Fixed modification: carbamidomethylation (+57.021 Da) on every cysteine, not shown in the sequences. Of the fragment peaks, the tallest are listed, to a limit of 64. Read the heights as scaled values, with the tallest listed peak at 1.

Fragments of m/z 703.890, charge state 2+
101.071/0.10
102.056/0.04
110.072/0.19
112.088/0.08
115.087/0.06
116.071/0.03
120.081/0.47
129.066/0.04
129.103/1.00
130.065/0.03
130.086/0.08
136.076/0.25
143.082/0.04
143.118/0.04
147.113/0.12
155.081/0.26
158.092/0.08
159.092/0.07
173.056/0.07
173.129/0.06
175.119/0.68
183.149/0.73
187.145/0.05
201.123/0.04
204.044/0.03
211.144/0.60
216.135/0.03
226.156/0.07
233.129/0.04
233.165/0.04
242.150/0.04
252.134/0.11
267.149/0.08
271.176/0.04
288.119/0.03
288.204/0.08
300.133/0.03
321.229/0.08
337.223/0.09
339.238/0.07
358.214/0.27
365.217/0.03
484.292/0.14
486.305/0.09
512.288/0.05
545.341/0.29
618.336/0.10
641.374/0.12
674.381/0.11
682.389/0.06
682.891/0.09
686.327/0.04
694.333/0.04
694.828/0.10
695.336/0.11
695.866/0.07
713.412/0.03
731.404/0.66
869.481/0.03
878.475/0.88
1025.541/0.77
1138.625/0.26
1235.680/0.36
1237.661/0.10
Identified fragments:
175.119,y1+ +R
288.204,y2+ +L
545.341,y5+ +GTV
674.381,y6+ +E
731.404,y7+ +G
878.475,y8+ +F
1025.541,y9+ +F
1138.625,y10+ +L
1235.680,y11+ +P
158.092,y1-NH3+
271.176,y2-NH3+
252.134,b2-NH3+
365.217,b3-NH3+
512.288,b4-NH3+
173.129,int(TV-CO)
183.149,int(PL-CO)
201.123,int(TV)
211.144,int(PL)
288.119,int(EGT)
358.214,int(PLF)
102.056,Imm-E
112.088,Imm-R-NH3
120.081,Imm-F
Proposed peptides:
  [+43.0058]-KPLFFGEGTVLR, probability 0.99
PTMs: carbamylation on the N-terminus | Molecular formula: C66H103N17O17 | Intensity explained: 62% | Protein: Cytosolic purine 5'-nucleotidase (NT5C2, P49902) | Protein positions: 292-303 | Order taken from the database: G8-V10

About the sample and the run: Species sampled: Homo sapiens. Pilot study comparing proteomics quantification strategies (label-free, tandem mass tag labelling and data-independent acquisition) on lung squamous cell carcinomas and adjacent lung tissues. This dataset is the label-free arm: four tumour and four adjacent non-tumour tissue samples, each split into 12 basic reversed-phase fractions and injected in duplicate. Recorded for this sample: material: lung tissue; clinical group: lung squamous cell carcinoma tumor; method: label-free LC-MS/MS, Q Exactive, basic reversed-phase fractionation; fraction: bRPLC fraction 07. Protein cleavage by trypsin. These are HCD spectra.